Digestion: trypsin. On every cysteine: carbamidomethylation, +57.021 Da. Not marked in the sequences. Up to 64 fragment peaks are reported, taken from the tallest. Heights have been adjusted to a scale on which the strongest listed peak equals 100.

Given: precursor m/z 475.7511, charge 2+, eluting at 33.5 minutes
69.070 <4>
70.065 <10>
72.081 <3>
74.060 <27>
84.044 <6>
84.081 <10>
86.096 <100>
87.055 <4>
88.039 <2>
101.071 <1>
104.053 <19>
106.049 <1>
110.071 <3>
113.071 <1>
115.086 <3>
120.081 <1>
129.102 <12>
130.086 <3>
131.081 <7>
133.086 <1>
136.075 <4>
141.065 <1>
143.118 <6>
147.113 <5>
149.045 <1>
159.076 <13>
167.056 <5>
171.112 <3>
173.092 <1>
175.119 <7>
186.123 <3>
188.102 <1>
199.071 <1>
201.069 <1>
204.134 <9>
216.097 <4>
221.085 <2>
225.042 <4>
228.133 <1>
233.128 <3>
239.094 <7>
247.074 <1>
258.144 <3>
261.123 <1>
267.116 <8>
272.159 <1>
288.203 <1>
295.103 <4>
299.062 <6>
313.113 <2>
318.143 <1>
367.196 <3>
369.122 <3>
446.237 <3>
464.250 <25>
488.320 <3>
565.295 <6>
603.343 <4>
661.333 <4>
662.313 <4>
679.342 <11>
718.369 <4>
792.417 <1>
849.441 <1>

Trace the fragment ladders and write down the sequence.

Charge 2+ and m/z 475.7511 put the neutral mass of the precursor at 949.488 Da.

y ladder as read from the C-terminus, with water plus a proton (19.018) as the base:
y1 147.113: +128.095 = K
y2 204.134: +57.021 = G
y3 367.196: +163.062 = Y
y4 464.250: +97.054 = P
y5 565.295: +101.045 = T
y6 679.342: +114.047 = N
y7 792.417: +113.075 = L/I
y8 849.441: +57.024 = G
Mass difference, last y ion to MH+: 101.05 = T

From a start of one proton (1.007), the b ions read from the N-terminal end:
b2 159.076: +158.069 = a gap, perhaps A + S, or G + T
b3 272.159: +113.083 = L/I

It matches TGINTPYGK, which is 949.487 Da by calculation. Note that the steps do not separate L from I.

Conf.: 0.99
Ion assignments:
147.113	y1
204.134	y2
367.196	y3
464.250	y4
565.295	y5
679.342	y6
792.417	y7
849.441	y8
159.076	b2
272.159	b3
129.102	y1-H2O
130.086	y1-NH3
186.123	y2-H2O
446.237	y4-H2O
661.333	y6-H2O
662.313	y6-NH3
141.065	b2-H2O
74.060	a1
131.081	a2
143.118	internal GI-CO
171.112	internal GI
188.102	internal NT-CO
216.097	internal NT
228.133	internal IN
233.128	internal PY-CO
261.123	internal PY
318.143	internal PYG
70.065	imm(P)
84.081	imm(K-NH3)
86.096	imm(L/I)
87.055	imm(N)
136.075	imm(Y)